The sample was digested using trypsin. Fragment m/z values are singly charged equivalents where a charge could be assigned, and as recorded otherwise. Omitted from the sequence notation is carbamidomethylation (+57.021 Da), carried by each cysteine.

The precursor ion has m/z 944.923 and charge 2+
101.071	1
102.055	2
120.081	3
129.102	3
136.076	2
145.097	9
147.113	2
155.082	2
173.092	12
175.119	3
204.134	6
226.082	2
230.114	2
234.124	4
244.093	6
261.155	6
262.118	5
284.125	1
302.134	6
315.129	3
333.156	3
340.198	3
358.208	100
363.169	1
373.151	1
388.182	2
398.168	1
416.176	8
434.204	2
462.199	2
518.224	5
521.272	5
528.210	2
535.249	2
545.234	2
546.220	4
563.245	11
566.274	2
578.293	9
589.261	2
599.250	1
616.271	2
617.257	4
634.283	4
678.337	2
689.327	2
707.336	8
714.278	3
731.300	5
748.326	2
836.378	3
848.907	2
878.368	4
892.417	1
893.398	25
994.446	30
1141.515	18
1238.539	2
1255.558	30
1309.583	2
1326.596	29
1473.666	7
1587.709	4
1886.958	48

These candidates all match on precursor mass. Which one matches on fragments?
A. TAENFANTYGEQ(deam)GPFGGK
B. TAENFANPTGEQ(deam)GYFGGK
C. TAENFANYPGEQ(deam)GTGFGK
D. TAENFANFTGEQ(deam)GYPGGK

TAENFANFTGEQ(deam)GYPGGK, labeled D. Number of matched b and y ions: 14 for A, 14 for B, 13 for C and 21 for D.

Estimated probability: 99%
Assignments:
102.055	immonium E
120.081	immonium F
129.102	y1-H2O
136.076	immonium Y
145.097	a2
147.113	y1
155.082	b2-H2O
173.092	b2
204.134	y2
226.082	EN-H2O internal
234.124	NF-CO internal
244.093	EN internal
261.155	y3
262.118	NF internal
284.125	b3-H2O
302.134	b3
315.129	AEN internal
333.156	NFA internal
340.198	y4-H2O
358.208	y4
363.169	NFT internal
388.182	a4
398.168	b4-H2O
416.176	b4
434.204	ANFT internal
462.199	AENF internal
521.272	y5
535.249	a5
545.234	b5-H2O
546.220	b5-NH3
563.245	b5
578.293	y6
616.271	b6-H2O
617.257	b6-NH3
634.283	b6
707.336	y7
731.300	b7-NH3
748.326	b7
836.378	y8
878.368	b8-NH3
893.398	y9
994.446	y10
1141.515	y11
1238.539	y12-NH3
1255.558	y12
1326.596	y13
1473.666	y14
1587.709	y15